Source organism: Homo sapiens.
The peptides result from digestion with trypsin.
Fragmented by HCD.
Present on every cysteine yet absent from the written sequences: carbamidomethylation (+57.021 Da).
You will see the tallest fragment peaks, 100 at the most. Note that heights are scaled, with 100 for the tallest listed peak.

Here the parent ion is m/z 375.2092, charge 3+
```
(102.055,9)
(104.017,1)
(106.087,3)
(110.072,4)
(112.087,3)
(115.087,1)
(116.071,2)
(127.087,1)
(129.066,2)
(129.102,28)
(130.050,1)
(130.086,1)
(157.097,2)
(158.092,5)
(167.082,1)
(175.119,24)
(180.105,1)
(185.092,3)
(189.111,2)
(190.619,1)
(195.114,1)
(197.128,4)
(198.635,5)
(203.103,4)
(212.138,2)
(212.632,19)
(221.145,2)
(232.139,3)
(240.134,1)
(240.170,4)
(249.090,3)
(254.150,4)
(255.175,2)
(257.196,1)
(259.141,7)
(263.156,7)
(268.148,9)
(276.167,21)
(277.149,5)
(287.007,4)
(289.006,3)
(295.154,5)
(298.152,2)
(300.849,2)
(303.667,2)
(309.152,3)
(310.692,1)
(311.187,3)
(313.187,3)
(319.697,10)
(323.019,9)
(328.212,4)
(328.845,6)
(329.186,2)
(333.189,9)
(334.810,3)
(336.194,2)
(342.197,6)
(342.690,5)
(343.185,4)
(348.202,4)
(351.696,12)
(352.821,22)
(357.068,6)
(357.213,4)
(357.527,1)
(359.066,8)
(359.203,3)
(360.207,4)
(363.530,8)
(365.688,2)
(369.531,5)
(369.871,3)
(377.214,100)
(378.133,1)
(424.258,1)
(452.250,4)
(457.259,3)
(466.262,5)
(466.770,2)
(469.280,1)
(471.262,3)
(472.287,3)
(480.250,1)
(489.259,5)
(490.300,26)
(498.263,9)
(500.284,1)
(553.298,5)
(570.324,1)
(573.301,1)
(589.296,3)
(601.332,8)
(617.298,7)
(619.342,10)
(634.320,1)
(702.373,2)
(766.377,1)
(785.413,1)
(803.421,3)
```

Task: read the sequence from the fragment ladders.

The precursor, m/z 375.2092 with charge state 3+, has neutral mass 1122.606 Da.

In the y series, reading runs from the C-terminus and begins at water plus a proton (19.018):
y1 175.119: +156.101 = R
y2 276.167: +101.048 = T
y3 377.214: +101.047 = T
y4 490.300: +113.086 = L/I
y5 619.342: +129.042 = E
y6 766.377: +147.035 = M(+15.99)
Remaining mass between the last y ion and MH+: 357.24 = unidentified residues

b series from the N-terminal end, starting value H+ (1.007):
b2 257.196: +256.189 = a gap consistent with K + K
b 634.320: +377.124 = unidentified residues

The complement of y 766.377 lies 101.05 from b 257.196: T

These singly charged ions give only part of the sequence: <256.189>TM[+15.9949]ELTTR. Any L could be I.

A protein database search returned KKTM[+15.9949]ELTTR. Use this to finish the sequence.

- KK: calculated 256.190, observed 256.189
Calculated mass 1122.607 Da; observed 1122.606 Da.

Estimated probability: 99%
What each peak is:
- 175.12: y_1
- 276.17: y_2
- 377.21: y_3
- 189.11: y_3^2+
- 490.30: y_4
- 619.34: y_5
- 766.38: y_6
- 498.26: y_8^2+
- 257.20: b_2
- 129.10: b_2^2+
- 634.32: b_5
- 158.09: y_1-17
- 259.14: y_2-17
- 359.20: y_3-18
- 180.11: y_3-18^2+
- 472.29: y_4-18
- 601.33: y_5-18
- 803.42: y_7-64
- 466.26: y_8-64^2+
- 489.26: y_8-18^2+
- 240.17: b_2-17
- 570.32: b_5-64
- 617.30: b_5-17
- 309.15: b_5-17^2+
- 369.53: p-17^3+
- 185.09: internal-TT-18
- 203.10: internal-TT
- 249.09: internal-TM[+15.9949]
- 378.13: internal-TM[+15.9949]E
- 102.06: immonium E
- 112.09: immonium R-17